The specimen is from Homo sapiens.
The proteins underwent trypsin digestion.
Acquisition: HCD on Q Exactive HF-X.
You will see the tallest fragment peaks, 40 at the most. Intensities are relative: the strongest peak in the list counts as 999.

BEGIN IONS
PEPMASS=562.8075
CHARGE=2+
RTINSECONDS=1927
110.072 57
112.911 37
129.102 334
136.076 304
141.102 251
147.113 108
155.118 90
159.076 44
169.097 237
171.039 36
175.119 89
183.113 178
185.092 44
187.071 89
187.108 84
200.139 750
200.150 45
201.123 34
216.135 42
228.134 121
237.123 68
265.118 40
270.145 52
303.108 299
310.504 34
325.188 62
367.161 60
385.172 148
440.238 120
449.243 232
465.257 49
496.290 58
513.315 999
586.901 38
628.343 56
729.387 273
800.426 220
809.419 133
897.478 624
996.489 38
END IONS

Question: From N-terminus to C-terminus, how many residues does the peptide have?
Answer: It contains 10 residues.

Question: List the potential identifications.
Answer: NLPATDPLQR
How sure: almost certain

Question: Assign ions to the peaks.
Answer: 513.315 is y4 | 200.139 is a2 | 897.478 is y8 | 729.387 is y6 | 141.102 is internal PA-28 | 169.097 is internal PA | 449.243 is y8(2+) | 800.426 is y7 | 385.172 is internal PATD | 228.134 is b2 | 440.238 is y8-18(2+) | 175.119 is y1 | 325.188 is b3 | 496.290 is y4-17 | 628.343 is y5 | 270.145 is internal PAT

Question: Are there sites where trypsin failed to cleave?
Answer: No missed sites.

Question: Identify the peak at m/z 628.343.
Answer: The signal at m/z 628.343 is annotated y5: the last 5 residues (DPLQR), charge 1+.

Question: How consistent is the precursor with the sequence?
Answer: Referenced to the computed m/z of 562.8066, the error is +1.7 ppm.